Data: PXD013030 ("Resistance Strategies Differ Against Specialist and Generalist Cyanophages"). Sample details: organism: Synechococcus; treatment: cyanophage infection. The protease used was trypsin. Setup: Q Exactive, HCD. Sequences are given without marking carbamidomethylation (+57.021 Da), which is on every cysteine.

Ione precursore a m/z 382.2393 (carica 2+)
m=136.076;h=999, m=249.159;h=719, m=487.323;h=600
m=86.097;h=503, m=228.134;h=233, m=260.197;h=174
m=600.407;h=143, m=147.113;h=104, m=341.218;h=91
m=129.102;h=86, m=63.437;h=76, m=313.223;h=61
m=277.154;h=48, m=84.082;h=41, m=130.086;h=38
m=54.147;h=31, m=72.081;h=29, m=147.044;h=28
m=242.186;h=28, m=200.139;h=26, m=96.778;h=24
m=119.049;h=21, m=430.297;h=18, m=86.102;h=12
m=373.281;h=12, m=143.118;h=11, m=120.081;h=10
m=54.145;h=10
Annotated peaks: {"84.082": "imm(K-NH3)", "86.097": "imm(L/I)", "129.102": "y(1)-H2O", "130.086": "y(1)-NH3", "136.076": "imm(Y)", "147.113": "y(1)", "228.134": "IGG internal", "242.186": "y(2)-H2O", "249.159": "a(2)", "260.197": "y(2)", "277.154": "b(2)", "341.218": "IGGI internal", "373.281": "y(3)", "430.297": "y(4)", "487.323": "y(5)", "600.407": "y(6)"}
Shortlist:
* YIGGILK, probability 0.85
* YIGGIIK, probability 0.10
PTMs: none | Monoisotopic mass: 762.4640 Da | Precursor error: +0.1 ppm | Intensity explained: 92% | Bond coverage: 6 of 6 | Precursor neutral mass: 762.464 Da | Residues the ladder does not order: none